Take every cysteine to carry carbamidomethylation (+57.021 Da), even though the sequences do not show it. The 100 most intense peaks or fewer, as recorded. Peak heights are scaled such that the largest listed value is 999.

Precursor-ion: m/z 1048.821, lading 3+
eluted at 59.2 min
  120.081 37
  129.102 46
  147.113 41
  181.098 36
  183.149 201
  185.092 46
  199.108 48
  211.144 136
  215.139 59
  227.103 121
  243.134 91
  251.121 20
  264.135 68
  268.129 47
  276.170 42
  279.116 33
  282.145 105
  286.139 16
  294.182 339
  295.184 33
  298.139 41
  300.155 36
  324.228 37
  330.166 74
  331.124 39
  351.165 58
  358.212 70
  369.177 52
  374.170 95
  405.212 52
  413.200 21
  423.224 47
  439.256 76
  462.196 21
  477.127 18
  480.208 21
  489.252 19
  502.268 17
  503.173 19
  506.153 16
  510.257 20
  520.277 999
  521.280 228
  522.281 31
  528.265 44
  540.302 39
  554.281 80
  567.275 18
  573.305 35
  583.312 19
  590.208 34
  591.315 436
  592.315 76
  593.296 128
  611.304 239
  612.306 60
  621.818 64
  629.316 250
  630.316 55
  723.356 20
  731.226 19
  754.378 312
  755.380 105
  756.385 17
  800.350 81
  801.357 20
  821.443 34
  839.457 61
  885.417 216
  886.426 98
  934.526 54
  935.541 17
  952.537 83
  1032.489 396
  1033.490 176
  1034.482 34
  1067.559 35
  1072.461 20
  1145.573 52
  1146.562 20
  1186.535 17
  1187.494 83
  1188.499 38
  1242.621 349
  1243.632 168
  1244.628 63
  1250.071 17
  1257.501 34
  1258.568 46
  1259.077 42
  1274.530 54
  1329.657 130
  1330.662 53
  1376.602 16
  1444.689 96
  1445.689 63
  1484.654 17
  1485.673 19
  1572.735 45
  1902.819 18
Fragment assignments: 120.081 is F immonium; 129.102 is y1-18; 147.113 is y1; 181.098 is PT-18 internal; 183.149 is PL-28 internal; 185.092 is SP internal; 199.108 is PT internal; 211.144 is PL internal; 215.139 is a2; 227.103 is PE internal; 243.134 is b2; 251.121 is FM-28 internal; 268.129 is SPT-18 internal; 276.170 is y2-18; 279.116 is FM internal; 282.145 is PTT-18 internal; 286.139 is SPT internal; 294.182 is y2; 295.184 is y2 13C; 298.139 is APE internal; 300.155 is PTT internal; 324.228 is PLL internal; 330.166 is b3; 331.124 is SQD internal; 358.212 is PIF internal; 369.177 is y6-17(2+); 374.170 is PEF internal; 405.212 is y3-18; 423.224 is y3; 439.256 is PLLD internal; 477.127 is DDMD internal; 489.252 is PIFM internal; 502.268 is y4-18; 510.257 is b5-18; 520.277 is y4; 521.280 is y4 13C; 522.281 is y4 13C2; 528.265 is b5; 554.281 is PLLDD internal; 573.305 is y5-18; 591.315 is y5; 592.315 is y5 13C; 611.304 is b6-18; 612.306 is b6-18 13C; 621.818 is y10(2+); 629.316 is b6; 630.316 is b6 13C; 723.356 is PIFMYA internal; 754.378 is y6; 755.380 is y6 13C; 756.385 is y6 13C2; 821.443 is b8-18; 839.457 is b8; 885.417 is y7; 886.426 is y7 13C; 934.526 is b9-18; 952.537 is b9; 1032.489 is y8; 1033.490 is y8 13C; 1067.559 is b10; 1145.573 is y9; 1242.621 is y10; 1243.632 is y10 13C; 1244.628 is y10 13C2; 1250.071 is y22-17(2+); 1258.568 is y22(2+); 1259.077 is y22(2+) 13C; 1329.657 is y11; 1330.662 is y11 13C; 1444.689 is y12; 1445.689 is y12 13C; 1485.673 is b14; 1572.735 is p(2+); 1902.819 is b18
Call: LESPTTPLLDDMDGSQDSPIFMYAPEFK - 99%
Modified residues: none | Calculated monoisotopic mass: 3143.4355 Da | Matched intensity: 89% | Source protein: Thioredoxin-interacting protein (TXNIP, Q9H3M7) | Species: Homo sapiens

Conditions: The sample originates from Homo sapiens. Proteolysis: trypsin. Fragmentation method: HCD.